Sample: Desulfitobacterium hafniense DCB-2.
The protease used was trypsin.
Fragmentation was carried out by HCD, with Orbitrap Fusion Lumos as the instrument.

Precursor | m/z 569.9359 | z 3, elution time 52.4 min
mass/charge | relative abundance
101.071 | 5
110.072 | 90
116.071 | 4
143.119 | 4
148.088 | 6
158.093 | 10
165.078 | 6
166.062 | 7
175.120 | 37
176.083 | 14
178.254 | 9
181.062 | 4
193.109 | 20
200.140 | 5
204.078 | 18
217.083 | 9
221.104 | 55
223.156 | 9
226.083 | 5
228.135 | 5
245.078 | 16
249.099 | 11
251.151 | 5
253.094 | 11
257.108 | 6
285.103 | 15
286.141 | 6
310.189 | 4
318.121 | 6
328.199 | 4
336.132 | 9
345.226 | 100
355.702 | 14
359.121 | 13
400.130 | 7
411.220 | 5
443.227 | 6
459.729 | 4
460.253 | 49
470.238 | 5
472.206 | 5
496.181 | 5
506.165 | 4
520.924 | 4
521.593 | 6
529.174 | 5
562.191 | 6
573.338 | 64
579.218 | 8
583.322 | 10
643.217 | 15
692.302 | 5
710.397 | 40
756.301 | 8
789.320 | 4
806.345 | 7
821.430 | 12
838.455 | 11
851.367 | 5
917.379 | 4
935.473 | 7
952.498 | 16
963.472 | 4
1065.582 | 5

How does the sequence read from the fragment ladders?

The precursor's neutral mass is 1706.786 Da, given m/z 569.9359 and charge 3+.

The y series is read from the C-terminus and starts from water plus a proton (19.018):
y1 175.120: +156.102 = R
y3 345.226: +170.106 = a gap that fits A + V, or G + L/I (order open)
y4 460.253: +115.027 = D
y5 573.338: +113.085 = L/I
y6 710.397: +137.059 = H
y7 838.455: +128.058 = Q
y8 952.498: +114.043 = N
y9 1065.582: +113.084 = L/I
Intact peptide (MH+) less the final y ion: 642.21 = an open gap

b series | from N-terminus | start H+ (1.007):
b2 285.103: +284.096 = a gap that fits H + M(+15.99) (order open)
b3 400.130: +115.027 = D
b4 529.174: +129.044 = E
b5 643.217: +114.043 = N
b6 756.301: +113.084 = L/I

Result: {284.096}DENLNQHLD{170.106}R, incomplete where a mass is shown. Mass does not tell L from I, so L stands for either.

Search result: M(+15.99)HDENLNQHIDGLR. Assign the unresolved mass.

Gap 284.096 -> M(+15.99)H (284.094)
Gap 170.106 -> GL (170.106)
Whole peptide: calculated 1706.779 Da, measured 1706.786.

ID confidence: fairly confident
Competing matches: MH(+15.99)DENLNQHIDGLR (doubtful)
Annotation (top candidate): 101.071 is immonium Q, 110.072 is immonium H, 158.093 is y1-NH3, 175.120 is y1, 200.140 is internal NL-CO, 217.083 is internal DE-CO, 221.104 is b2-CH4SO, 223.156 is internal HI-CO, 228.135 is internal NL, 245.078 is internal DE, 251.151 is internal HI, 253.094 is internal HD, 257.108 is a2, 285.103 is b2, 286.141 is internal IDG, 328.199 is y3-NH3, 336.132 is b3-CH4SO, 345.226 is y3, 355.702 is y6++, 359.121 is internal DEN, 400.130 is b3, 411.220 is y7-NH3++, 443.227 is y4-NH3, 460.253 is y4, 470.238 is internal NLNQ, 472.206 is internal DENL, 496.181 is internal HDEN, 520.924 is y13+++, 529.174 is b4, 573.338 is y5, 579.218 is b5-CH4SO, 643.217 is b5, 692.302 is b6-CH4SO, 710.397 is y6, 756.301 is b6, 806.345 is b7-CH4SO, 821.430 is y7-NH3, 838.455 is y7, 935.473 is y8-NH3, 952.498 is y8, 1065.582 is y9